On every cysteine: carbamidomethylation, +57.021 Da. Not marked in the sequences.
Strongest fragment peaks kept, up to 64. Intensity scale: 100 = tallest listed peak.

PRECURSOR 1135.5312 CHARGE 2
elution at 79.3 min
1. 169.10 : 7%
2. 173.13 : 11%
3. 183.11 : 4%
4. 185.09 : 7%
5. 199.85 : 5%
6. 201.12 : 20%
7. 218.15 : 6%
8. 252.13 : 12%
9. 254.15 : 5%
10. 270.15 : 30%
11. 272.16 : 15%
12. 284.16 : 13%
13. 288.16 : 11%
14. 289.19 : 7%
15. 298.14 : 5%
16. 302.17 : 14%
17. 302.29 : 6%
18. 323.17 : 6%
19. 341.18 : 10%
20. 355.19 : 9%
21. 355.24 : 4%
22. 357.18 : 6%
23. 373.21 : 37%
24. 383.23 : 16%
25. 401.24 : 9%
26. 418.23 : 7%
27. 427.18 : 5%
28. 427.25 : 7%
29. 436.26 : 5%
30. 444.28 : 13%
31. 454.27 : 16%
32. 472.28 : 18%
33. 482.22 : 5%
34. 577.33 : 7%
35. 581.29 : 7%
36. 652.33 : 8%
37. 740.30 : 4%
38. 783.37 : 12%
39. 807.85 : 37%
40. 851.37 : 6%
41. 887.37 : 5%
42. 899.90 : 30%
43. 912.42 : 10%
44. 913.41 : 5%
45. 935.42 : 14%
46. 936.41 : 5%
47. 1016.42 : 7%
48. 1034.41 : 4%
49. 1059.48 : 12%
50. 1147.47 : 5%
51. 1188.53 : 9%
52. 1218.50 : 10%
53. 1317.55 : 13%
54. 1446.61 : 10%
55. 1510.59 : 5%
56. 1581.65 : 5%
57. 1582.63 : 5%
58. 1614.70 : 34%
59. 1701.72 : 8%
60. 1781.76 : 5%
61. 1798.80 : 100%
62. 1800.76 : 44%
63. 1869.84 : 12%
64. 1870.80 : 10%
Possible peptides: {"VTSLAPSPAEEEFEMAYEAAK": "99%"}
Modifications: none; Elemental formula: C100H152N22O36S; Calculated monoisotopic mass: 2269.0460 Da; Explained intensity: 76%; Backbone bonds with an ion: 17 of 20; From protein: K Homology domain-containing protein (Esi_0037_0044, D8LLL1); Protein's organism: Ectocarpus siliculosus; Precursor neutral mass: 2269.048 Da; Order not shown by the fragments: V1-T2, P8-A9, A20-K21
Fragment matches:
- 169.10: int AP
- 173.13: a_2
- 183.11: b_2-H2O
- 185.09: int PS
- 201.12: b_2
- 218.15: y_2
- 270.15: b_3-H2O
- 272.16: y_3-NH3
- 284.16: int TSL-H2O
- 288.16: b_3
- 289.19: y_3
- 298.14: int PAE
- 302.17: int TSL
- 373.21: int TSLA
- 383.23: b_4-H2O
- 401.24: b_4
- 418.23: y_4
- 427.18: int PAEE
- 444.28: a_5
- 454.27: b_5-H2O
- 472.28: b_5
- 482.22: int PSPAE
- 581.29: y_5
- 652.33: y_6
- 783.37: y_7
- 807.85: y_14²⁺
- 851.37: y_15²⁺
- 899.90: y_16²⁺
- 912.42: y_8
- 935.42: y_17²⁺
- 1059.48: y_9
- 1188.53: y_10
- 1317.55: y_11
- 1446.61: y_12
- 1614.70: y_14
- 1701.72: y_15
- 1781.76: y_16-NH3
- 1798.80: y_16
- 1869.84: y_17

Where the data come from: The specimen is from Ectocarpus siliculosus. Experimental condition: strain: Ec32; material: histones from isolated nuclei; extract: acid-extracted histones, SDS-PAGE gel band, protease digest. Digestion of the proteins employed trypsin. How were the spectra acquired? On Q Exactive HF-X, using HCD.